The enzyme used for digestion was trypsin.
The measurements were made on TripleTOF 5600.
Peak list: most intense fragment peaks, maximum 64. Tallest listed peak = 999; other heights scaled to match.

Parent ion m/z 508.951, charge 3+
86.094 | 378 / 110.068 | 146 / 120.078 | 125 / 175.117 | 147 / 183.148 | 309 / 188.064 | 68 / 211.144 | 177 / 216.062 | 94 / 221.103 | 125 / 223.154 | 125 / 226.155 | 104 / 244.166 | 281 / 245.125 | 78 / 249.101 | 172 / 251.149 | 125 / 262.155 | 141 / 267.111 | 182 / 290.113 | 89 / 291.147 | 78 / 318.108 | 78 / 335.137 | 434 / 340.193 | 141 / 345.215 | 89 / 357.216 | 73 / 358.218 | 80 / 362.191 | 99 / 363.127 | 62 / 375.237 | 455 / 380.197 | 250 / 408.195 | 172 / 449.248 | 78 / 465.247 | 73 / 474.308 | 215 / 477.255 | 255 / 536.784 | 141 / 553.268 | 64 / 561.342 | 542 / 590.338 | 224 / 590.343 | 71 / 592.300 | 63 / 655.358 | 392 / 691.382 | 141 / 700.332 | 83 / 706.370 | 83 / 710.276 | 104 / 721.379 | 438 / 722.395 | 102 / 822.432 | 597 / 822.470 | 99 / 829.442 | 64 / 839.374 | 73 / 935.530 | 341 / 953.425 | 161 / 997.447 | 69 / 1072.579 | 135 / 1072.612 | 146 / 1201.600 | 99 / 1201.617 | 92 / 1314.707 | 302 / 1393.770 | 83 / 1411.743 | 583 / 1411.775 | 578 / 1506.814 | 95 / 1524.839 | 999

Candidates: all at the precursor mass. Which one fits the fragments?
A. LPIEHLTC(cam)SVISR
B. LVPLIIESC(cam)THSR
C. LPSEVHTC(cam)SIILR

Which one? A, LPIEHLTC(cam)SVISR. Counting the matched b and y ions gives 16 for A, 4 for B and 5 for C.

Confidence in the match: 0.99
Explained peaks:
immonium L/I	86.09
y_1	175.12
a_2	183.15
b_2	211.14
int HL-CO	223.15
y_2-NH3	245.13
int EH-H2O	249.10
int HL	251.15
y_2	262.16
int EH	267.11
int PIE	340.19
y_3-H2O	357.22
y_3-NH3	358.22
int IEH-H2O	362.19
y_3	375.24
int IEH	380.20
y_4	474.31
int PIEH	477.26
y_9++	536.78
y_5	561.34
b_5	590.34
y_10-H2O++	592.30
int PIEHLT	691.38
y_12++	706.37
y_6	721.38
y_6 isotope	722.40
y_7	822.43
y_8	935.53
y_9	1072.58
y_10	1201.60
y_11	1314.71
y_12-H2O	1393.77
y_12	1411.74
parent	1524.84